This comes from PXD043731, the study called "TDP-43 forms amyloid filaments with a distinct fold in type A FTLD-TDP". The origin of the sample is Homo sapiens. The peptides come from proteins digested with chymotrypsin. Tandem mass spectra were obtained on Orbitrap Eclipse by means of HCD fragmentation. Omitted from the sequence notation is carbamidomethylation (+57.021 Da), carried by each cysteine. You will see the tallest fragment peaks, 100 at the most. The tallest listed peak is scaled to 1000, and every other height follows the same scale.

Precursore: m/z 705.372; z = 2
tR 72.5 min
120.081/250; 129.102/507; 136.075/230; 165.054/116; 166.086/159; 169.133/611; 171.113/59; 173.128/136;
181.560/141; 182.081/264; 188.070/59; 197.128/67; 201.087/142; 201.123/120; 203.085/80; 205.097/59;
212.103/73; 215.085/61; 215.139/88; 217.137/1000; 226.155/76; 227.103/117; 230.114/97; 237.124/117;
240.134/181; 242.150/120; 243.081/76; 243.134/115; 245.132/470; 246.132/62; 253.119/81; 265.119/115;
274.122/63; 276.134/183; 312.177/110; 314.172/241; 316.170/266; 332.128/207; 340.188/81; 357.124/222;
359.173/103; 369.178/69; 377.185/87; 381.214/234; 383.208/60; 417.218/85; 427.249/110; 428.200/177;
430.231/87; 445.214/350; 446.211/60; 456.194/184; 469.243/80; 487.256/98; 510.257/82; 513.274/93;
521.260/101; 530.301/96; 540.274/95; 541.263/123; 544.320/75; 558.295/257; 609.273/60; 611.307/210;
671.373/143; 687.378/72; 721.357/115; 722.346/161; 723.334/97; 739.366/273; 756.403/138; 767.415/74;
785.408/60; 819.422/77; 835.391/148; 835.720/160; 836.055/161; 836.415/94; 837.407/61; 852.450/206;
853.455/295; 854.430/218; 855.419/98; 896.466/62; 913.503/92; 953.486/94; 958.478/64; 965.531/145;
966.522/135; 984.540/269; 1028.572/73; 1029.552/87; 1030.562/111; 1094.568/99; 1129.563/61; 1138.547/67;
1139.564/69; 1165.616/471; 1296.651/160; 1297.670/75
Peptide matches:
- IMAELLQTEKAY, probability 50%
- IMAELIQTEKAY, probability 50%
The sequence fits with Ile and with Leu.
Observed mass: 1408.729 Da
Fragment ions (best match):
| m/z | ion |
|---|---|
| 136.075 | imm. Y |
| 182.081 | y1 |
| 217.137 | a2 |
| 245.132 | b2 |
| 253.119 | y2 |
| 314.172 | internal-AEL |
| 316.170 | b3 |
| 332.128 | internal-MAE |
| 381.214 | y3 |
| 417.218 | a4 |
| 430.231 | internal-TEKA |
| 445.214 | b4 |
| 487.256 | internal-QTEK |
| 510.257 | y4 |
| 530.301 | a5 |
| 558.295 | b5 |
| 611.307 | y5 |
| 671.373 | b6 |
| 721.357 | y6-H2O |
| 722.346 | y6-NH3 |
| 739.366 | y6 |
| 852.450 | y7 |
| 965.531 | y8 |
| 1094.568 | y9 |
| 1165.616 | y10 |
| 1296.651 | y11 |